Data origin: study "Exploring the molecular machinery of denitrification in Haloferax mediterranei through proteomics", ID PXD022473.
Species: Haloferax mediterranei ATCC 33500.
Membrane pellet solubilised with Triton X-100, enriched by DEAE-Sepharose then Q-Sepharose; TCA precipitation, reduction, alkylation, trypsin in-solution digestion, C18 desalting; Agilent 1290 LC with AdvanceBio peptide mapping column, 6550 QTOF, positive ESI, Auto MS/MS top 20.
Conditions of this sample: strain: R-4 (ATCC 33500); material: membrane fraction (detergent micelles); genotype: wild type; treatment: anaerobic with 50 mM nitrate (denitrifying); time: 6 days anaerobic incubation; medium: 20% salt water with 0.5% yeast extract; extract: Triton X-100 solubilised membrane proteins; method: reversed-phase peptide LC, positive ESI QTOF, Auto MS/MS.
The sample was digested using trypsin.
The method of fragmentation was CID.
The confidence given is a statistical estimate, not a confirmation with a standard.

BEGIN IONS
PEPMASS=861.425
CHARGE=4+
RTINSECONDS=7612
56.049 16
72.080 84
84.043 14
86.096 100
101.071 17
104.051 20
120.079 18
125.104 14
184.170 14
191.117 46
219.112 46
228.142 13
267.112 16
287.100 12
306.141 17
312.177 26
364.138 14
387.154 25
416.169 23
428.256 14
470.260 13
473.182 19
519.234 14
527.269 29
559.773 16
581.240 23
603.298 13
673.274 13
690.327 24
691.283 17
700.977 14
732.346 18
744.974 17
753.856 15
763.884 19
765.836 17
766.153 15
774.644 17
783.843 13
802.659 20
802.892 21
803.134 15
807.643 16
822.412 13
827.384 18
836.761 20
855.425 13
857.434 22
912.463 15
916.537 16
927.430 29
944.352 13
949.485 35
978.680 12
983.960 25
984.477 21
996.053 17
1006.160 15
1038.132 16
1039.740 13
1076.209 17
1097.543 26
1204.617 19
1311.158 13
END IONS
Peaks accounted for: 312.177 (y2 +HR), 527.269 (y5 +GGT), 690.327 (y6 +Y), 827.384 (y16++), 927.430 (y18++ +EA), 983.960 (y19++ +L), 1097.543 (y21++ +NL), 1311.158 (y25++), 219.112 (b2 +AF), 306.141 (b3 +S), 581.240 (b6 +SGM), 691.283 (b8-H2O), 1204.617 (b25-NH3++), 191.117 (a2), 470.260 (internal-NLLE), 72.080 (imm. V), 84.043 (imm. E-H2O), 86.096 (imm. L/I), 104.051 (imm. M), 120.079 (imm. F)
Proposed sequence: AFSSGMGAINTVLNLLEAGDHVVAGNDVYGGTHR - strong
Calculated monoisotopic mass: 3441.6736 Da
Intensity explained: 45%
Bond coverage: 11 of 33
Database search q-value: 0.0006
Precursor neutral mass: 3441.671 Da
Order not fixed by the main ion series: A1-F2, S4-M6, G7-I9, N10-L13, N14-L15, E17-A18, G19-V28, G30-T32, H33-R34